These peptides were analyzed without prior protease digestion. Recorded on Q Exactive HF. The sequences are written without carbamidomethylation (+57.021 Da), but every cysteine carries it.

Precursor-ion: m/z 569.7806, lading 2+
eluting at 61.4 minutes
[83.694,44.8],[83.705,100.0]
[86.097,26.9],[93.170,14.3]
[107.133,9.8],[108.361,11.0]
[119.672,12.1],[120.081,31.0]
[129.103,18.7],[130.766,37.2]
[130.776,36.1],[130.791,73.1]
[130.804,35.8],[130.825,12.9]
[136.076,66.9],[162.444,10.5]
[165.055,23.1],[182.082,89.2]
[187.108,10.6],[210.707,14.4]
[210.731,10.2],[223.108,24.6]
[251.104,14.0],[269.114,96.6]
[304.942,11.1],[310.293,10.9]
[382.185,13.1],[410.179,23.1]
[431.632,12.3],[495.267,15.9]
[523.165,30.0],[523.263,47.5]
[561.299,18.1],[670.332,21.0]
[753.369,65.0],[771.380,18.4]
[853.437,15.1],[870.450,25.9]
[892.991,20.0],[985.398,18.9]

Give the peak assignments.
182.082 y1
269.114 y2
410.179 b4
523.263 b5
670.332 b6
771.380 b7
870.450 b8
251.104 y2-H2O
753.369 b7-H2O
382.185 a4
495.267 a5
187.108 internal VS
86.097 Imm-L/I
120.081 Imm-F
136.076 Imm-Y

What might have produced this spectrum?
GSQHIFTVSY
Confidence in the match: 0.99

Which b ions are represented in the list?
b4, b5, b6, b7 and b8.

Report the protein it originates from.
Receptor-type tyrosine-protein phosphatase zeta (PTPRZ1, P23471), residues 935 to 944.

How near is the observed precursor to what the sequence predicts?
That is an error of +1.0 ppm, since the calculated m/z is 569.7800.